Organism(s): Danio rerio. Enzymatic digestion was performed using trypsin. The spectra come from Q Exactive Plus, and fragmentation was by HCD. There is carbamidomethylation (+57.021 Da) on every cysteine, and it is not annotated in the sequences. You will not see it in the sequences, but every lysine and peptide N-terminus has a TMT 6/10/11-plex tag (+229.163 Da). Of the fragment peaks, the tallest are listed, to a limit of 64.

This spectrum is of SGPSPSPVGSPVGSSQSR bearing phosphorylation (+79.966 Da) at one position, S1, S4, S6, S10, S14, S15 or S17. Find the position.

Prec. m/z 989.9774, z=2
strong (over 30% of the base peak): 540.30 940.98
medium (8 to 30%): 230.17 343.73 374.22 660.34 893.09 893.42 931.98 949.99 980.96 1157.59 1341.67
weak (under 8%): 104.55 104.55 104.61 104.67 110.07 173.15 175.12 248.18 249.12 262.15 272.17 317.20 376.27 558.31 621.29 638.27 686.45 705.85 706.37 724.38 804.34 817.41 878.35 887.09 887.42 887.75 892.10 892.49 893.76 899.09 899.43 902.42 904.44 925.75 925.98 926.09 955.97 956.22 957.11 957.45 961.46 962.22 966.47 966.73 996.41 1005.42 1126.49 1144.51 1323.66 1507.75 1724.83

The modified site is S4, giving SGPS[Phospho]PSPVGSPVGSSQSR. When tested against b4 at 638.27 and y14 at 1341.67, the placement at S4 holds and the placement at S6 does not. What is seen for b1 at 317.20 and b2 at 374.22 fits S4 and does not fit S1. Modification at S4 explains y10 at 961.46, y12 at 1157.59 and y14 at 1341.67; modification at S10 does not.

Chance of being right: 0.98
Explained peaks: 175.12 y1; 262.15 y2; 621.29 y6; 817.41 y8; 904.44 y9; 961.46 y10; 1157.59 y12; 1341.67 y14; 317.20 b1; 374.22 b2; 638.27 b4; 887.42 y9-NH3; 1323.66 y14-H2O; 705.85 y15-H3PO4++; 1507.75 y16-H3PO4; 540.30 b4-H3PO4; 724.38 b6-H3PO4; 804.34 b6-H2O; 1144.51 b10-H2O; 940.98 parent-H3PO4++; 980.96 parent-H2O++; 230.17 tag ion